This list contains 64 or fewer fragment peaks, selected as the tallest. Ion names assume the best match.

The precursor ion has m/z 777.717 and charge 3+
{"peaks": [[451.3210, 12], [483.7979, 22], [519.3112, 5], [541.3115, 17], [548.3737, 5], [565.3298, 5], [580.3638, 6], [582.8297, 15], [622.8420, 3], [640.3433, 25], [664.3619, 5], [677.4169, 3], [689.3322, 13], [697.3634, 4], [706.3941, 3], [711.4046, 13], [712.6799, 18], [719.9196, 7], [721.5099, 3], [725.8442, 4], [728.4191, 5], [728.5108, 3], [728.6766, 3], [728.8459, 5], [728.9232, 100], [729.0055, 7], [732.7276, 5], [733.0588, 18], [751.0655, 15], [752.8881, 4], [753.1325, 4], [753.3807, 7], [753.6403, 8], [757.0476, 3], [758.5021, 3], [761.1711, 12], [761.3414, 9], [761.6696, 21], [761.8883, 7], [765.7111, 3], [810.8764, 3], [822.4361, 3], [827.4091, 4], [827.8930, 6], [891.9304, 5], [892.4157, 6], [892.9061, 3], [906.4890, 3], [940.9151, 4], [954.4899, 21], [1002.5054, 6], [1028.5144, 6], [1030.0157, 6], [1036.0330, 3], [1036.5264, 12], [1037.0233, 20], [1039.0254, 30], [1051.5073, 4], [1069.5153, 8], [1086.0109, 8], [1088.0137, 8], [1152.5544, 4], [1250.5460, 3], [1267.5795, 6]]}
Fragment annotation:
* 451.3210 = y1
* 483.7979 = b3 2+
* 541.3115 = b4 2+
* 580.3638 = y2
* 582.8297 = b5-H3PO4 2+
* 640.3433 = b6-H3PO4 2+
* 689.3322 = b6 2+
* 697.3634 = b7-H3PO4 2+
* 711.4046 = y3
* 761.8883 = b8-H3PO4 2+
* 810.8764 = b8 2+
* 822.4361 = y4-H2O
* 827.4091 = b9-H3PO4 2+
* 891.9304 = b10-H3PO4 2+
* 940.9151 = b10 2+
* 954.4899 = y5
* 1051.5073 = y6-H2O
* 1069.5153 = y6
* 1152.5544 = y7-H3PO4
* 1267.5795 = y8-H3PO4
Best match: [+304.2071]-K[+304.2071]NDDT[+79.9663]DNEMEK[+304.2071]
Posterior probability: 0.99
Elemental formula: C75[13C]21H159N18[15N]6O37PS | Backbone bonds with an ion: 7 of 10 | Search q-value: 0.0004 | Protein match: Uncharacterized protein (PF3D7_1366300, A0A5K1K933) | Observed mass: 2330.129 Da | Residues the ladder does not order: K1-D3, N7-E8

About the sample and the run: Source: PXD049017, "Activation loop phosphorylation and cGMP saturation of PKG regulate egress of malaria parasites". The origin of the sample is Plasmodium falciparum 3D7. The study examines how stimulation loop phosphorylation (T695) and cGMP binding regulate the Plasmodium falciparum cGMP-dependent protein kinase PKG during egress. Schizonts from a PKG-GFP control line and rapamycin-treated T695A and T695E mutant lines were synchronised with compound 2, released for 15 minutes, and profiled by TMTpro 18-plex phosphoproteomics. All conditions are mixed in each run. The proteins underwent trypsin digestion. Fragmentation by CID; spectra measured on Orbitrap Eclipse.